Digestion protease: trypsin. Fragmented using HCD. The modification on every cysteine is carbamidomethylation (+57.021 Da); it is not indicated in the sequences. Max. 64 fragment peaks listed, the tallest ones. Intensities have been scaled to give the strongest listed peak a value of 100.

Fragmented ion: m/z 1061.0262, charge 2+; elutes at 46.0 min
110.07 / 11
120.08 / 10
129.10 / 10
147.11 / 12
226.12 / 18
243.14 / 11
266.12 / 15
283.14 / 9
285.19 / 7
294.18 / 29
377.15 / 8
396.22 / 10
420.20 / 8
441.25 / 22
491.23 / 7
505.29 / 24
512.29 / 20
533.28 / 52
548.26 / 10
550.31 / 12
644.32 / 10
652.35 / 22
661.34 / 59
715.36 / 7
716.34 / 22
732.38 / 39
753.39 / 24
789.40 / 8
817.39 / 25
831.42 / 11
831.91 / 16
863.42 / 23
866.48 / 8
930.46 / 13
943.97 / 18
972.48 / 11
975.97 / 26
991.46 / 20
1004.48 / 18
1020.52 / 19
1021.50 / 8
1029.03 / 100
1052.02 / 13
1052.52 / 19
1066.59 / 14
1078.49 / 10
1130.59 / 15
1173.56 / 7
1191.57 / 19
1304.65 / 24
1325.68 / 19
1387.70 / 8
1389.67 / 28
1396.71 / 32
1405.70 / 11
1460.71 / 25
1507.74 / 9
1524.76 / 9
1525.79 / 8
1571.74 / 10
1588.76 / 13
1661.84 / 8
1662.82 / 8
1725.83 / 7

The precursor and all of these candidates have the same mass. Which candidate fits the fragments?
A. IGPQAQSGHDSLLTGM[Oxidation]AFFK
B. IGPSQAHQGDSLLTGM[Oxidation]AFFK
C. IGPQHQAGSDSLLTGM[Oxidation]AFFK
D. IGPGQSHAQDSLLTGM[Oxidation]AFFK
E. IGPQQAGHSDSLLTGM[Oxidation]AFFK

Candidate C. Matched ions (b and y): 18 for A, 15 for B, 25 for C, 15 for D and 20 for E.

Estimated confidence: confident
Explained peaks: 110.07 immonium H, 120.08 immonium F, 129.10 y1-H2O, 147.11 y1, 226.12 int. PQ, 266.12 int. QH, 283.14 int. GPQ, 294.18 y2, 377.15 int. TGM[Oxidation]A, 396.22 b4, 420.20 int. GPQH, 441.25 y3, 491.23 int. PQHQ, 505.29 a5, 512.29 y4, 533.28 b5, 644.32 b6-NH3, 652.35 y6-CH4SO, 661.34 b6, 715.36 b7-NH3, 716.34 y6, 732.38 b7, 753.39 y7-CH4SO, 789.40 b8, 817.39 y7, 831.42 y16-CH4SO++, 863.42 y16++, 930.46 y8, 943.97 y18-CH4SO++, 972.48 y19-CH4SO++, 975.97 y18++, 991.46 b10, 1004.48 y19++, 1029.03 precursor-CH4SO++, 1052.02 precursor-H2O++, 1052.52 precursor-NH3++, 1066.59 y10-CH4SO, 1078.49 b11, 1130.59 y10, 1173.56 b12-H2O, 1191.57 b12, 1304.65 b13, 1325.68 y13-CH4SO, 1387.70 b14-H2O, 1389.67 y13, 1396.71 y14-CH4SO, 1405.70 b14, 1460.71 y14, 1524.76 y15-CH4SO, 1571.74 y15-NH3, 1588.76 y15, 1725.83 y16